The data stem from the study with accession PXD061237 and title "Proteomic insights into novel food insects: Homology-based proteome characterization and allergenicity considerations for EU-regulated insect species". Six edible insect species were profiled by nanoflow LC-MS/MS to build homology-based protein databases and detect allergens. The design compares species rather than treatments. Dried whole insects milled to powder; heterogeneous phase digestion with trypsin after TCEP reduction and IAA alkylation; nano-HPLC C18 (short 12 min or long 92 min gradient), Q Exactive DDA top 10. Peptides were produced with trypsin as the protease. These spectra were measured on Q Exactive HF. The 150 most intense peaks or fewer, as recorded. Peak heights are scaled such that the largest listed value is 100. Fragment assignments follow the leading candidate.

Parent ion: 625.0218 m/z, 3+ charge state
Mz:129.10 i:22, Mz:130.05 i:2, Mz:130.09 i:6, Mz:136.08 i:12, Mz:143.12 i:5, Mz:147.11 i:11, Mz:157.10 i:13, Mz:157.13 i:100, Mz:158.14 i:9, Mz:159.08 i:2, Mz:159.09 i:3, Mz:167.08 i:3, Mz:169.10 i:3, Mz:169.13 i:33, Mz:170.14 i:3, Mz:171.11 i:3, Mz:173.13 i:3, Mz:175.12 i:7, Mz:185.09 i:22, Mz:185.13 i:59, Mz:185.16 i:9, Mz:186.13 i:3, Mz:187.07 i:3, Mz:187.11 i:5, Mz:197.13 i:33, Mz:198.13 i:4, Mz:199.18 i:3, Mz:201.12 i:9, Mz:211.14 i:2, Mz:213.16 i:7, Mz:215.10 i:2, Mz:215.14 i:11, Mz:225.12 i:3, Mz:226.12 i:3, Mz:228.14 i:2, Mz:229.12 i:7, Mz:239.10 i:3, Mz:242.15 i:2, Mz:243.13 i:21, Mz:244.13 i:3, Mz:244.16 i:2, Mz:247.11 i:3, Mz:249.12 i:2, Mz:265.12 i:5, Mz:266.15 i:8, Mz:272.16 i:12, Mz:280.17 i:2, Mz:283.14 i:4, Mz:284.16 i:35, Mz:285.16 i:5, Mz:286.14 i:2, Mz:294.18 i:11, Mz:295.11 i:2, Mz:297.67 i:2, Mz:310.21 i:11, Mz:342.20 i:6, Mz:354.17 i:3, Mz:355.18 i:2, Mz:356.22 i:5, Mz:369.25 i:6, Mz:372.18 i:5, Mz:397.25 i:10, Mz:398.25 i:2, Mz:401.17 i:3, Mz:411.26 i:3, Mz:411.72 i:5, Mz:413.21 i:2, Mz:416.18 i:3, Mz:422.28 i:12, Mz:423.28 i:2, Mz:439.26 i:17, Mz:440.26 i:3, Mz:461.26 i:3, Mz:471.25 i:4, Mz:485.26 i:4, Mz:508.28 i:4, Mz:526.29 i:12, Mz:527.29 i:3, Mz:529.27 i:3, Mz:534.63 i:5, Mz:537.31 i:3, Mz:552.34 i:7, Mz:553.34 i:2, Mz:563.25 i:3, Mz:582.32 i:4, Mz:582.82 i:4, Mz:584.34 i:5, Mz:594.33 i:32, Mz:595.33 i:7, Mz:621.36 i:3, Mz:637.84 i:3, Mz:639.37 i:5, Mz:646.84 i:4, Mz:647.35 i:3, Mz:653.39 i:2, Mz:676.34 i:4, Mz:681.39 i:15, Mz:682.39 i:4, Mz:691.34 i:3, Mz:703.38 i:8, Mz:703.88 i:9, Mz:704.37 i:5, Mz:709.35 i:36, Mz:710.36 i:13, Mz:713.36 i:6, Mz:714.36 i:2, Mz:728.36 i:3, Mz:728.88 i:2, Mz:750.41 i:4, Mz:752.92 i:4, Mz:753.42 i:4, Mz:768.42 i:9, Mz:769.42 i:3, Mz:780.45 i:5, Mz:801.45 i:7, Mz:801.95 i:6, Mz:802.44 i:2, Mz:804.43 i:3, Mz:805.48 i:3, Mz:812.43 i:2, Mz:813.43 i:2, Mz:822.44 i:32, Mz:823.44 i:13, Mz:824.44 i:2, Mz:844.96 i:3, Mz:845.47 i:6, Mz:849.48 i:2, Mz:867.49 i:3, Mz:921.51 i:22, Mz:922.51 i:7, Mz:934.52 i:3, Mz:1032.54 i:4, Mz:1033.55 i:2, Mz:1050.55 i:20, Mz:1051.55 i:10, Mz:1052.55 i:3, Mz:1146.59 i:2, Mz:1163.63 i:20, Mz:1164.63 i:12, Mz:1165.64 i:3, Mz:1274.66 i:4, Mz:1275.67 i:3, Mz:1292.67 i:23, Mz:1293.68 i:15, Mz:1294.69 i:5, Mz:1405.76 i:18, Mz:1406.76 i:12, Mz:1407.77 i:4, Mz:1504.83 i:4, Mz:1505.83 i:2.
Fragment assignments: y1-H2O at 129.10, y1-NH3 at 130.09, y1 at 147.11, int(SP-CO) at 157.10, a2 at 157.13, a2 isotope at 158.14, int(SP-H2O) at 167.08, int(PV-CO) at 169.13, int(PV-CO) isotope at 170.14, int(LS-CO) at 173.13, int(SP) at 185.09, b2 at 185.13, int(VI-CO) at 185.16, b2 isotope at 186.13, int(PV) at 197.13, int(PV) isotope at 198.13, int(LS) at 201.12, int(VI) at 213.16, int(IE-CO) at 215.14, int(IE-H2O) at 225.12, int(EV) at 229.12, int(IE) at 243.13, a3 at 244.16, int(SPV-H2O) at 266.15, b3 at 272.16, int(SPV) at 284.16, int(SPV) isotope at 285.16, int(LDG) at 286.14, y2 at 294.18, y5++ at 297.67, int(PVI) at 310.21, int(VIE) at 342.20, y6++ at 355.18, int(IEL) at 356.22, int(ELE) at 372.18, int(LSPV) at 397.25, int(LSPV) isotope at 398.25, int(LDGD) at 401.17, y7++ at 411.72, int(DGDK) at 416.18, y3 at 422.28, y3 isotope at 423.28, int(PVIE) at 439.26, int(PVIE) isotope at 440.26, y8++ at 461.26, int(ELEV) at 471.25, int(IELE) at 485.26, y14+++ at 534.63, y4 at 537.31, int(PVIEL) at 552.34, int(PVIEL) isotope at 553.34, y10++ at 582.32, y10++ isotope at 582.82, y5 at 594.33, y5 isotope at 595.33, y11-H2O++ at 637.84, y11++ at 646.84, y11++ isotope at 647.35, int(PVIELE) at 681.39, int(PVIELE) isotope at 682.39, y6-H2O at 691.34, y12++ at 703.38, y12++ isotope at 703.88, y6 at 709.35, y6 isotope at 710.36, y13++ at 752.92, y13++ isotope at 753.42, y14++ at 801.45, y14++ isotope at 801.95, y7-H2O at 804.43, b8-H2O at 805.48, y7 at 822.44, y7 isotope at 823.44, y7 2nd isotope at 824.44, y15++ at 844.96, y15++ isotope at 845.47, y8 at 921.51, y8 isotope at 922.51, b9-H2O at 934.52, y9-H2O at 1032.54, y9-H2O isotope at 1033.55, y9 at 1050.55, y9 isotope at 1051.55, y9 2nd isotope at 1052.55, y10 at 1163.63, y10 isotope at 1164.63, y10 2nd isotope at 1165.64, y11-H2O at 1274.66, y11-H2O isotope at 1275.67, y11 at 1292.67, y11 isotope at 1293.68, y11 2nd isotope at 1294.69, y12 at 1405.76, y12 isotope at 1406.76, y12 2nd isotope at 1407.77, y13 at 1504.83, y13 isotope at 1505.83
Peptide: ALSPVIELEVLDGDKFK
Posterior probability: 99%
Molecular formula: C86H141N19O27; Theoretical neutral mass: 1872.0244 Da; Error: +10.2 ppm; Bond coverage: 15 of 16; From protein: Fatty acid-binding protein, muscle (P41509); Protein positions: 37-53; Observed mass: 1872.044 Da